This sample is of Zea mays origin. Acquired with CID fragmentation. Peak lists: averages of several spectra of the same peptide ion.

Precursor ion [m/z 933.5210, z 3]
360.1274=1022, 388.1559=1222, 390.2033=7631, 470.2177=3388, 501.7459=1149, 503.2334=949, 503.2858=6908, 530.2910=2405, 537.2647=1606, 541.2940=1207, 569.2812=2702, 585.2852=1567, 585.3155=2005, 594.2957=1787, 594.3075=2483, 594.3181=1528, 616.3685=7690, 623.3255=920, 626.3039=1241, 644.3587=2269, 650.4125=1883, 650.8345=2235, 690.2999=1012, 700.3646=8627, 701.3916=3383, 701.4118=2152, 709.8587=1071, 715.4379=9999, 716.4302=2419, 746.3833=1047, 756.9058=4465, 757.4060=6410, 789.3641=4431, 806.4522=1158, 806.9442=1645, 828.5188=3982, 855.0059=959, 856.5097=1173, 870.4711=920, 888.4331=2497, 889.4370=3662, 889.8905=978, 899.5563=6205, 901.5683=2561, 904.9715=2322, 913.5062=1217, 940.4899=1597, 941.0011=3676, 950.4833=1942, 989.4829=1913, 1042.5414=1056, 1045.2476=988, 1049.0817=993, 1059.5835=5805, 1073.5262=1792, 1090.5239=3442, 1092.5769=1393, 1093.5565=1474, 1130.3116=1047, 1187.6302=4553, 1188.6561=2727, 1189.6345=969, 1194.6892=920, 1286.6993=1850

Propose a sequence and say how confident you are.
VSGPEVGYVTTPIVLVQC[Carbamidomethyl]ALVLLSQR, confident, 99%

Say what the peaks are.
mz,ion
715.44,y6
616.37,y5
390.20,y3
503.29,y4
899.56,y8
1059.58,y9
1187.63,y10
789.36,b8
828.52,y7
1090.52,b11
470.22,b5
569.28,b6
888.43,b9
716.43,y6 M+1
530.29,y9 2+
585.32,y10-H2O 2+
989.48,b10
650.41,PIVLVQ internal
1286.70,y11
594.32,y10 2+
626.30,b7
388.16,VQC[Carbamidomethyl] internal
541.29,a6
1042.54,y9-NH3
360.13,QC[Carbamidomethyl]A internal
855.01,y15 2+

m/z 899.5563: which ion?
The identity of the m/z 899.5563 peak is y8: the last 8 residues (ALVLLSQR), charge 1+.

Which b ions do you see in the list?
b5, b6, b7, b8, b9, b10 and b11.

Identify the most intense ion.
The annotation at m/z 715.4379 is y6, which stands for the last 6 residues (VLLSQR), charge 1+.